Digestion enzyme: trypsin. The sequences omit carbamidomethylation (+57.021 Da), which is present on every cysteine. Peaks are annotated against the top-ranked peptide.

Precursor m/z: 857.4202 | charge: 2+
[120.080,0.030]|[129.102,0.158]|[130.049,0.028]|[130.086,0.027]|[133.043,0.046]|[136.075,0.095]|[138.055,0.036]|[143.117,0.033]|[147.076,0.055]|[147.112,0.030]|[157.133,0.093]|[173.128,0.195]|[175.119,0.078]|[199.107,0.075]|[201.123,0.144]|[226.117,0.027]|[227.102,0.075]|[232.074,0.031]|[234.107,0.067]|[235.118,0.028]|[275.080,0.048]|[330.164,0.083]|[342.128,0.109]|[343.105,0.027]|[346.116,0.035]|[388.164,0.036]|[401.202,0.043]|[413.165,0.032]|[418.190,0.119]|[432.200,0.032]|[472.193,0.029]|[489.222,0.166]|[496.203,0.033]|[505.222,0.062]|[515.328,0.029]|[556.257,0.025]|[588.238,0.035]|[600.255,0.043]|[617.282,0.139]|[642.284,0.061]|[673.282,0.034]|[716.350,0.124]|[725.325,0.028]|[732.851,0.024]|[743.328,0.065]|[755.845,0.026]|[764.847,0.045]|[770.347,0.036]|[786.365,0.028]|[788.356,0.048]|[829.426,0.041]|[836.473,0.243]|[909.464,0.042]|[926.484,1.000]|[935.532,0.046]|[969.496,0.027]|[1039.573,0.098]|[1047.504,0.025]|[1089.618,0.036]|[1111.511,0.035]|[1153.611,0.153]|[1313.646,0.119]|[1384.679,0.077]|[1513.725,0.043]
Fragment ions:
133.04: immonium C(cam)
173.13: a2+
175.12: y1+
201.12: b2+
232.07: internal AC
275.08: internal CN
330.16: b3+
346.12: internal ACN
388.16: internal CNL
401.20: b4+
432.20: y3+
472.19: y4-NH3+
489.22: y4+
600.26: y5-NH3+
617.28: y5+
716.35: y6+
770.35: b7-H2O+
788.36: b7+
829.43: y7+
909.46: y8-NH3+
926.48: y8+
1039.57: y9+
1153.61: y10+
1313.65: y11+
1384.68: y12+
1513.73: y13+
Best candidate: TVEACNLPIVQGPCR 0.99
PTMs: only the fixed ones; Elemental formula: C71H120N22O23S2; Calculated monoisotopic mass: 1712.8338 Da; Precursor error: -4.6 ppm; Bonds covered: 12 of 14; Stretches of unproven order: T1-V2, P13-C14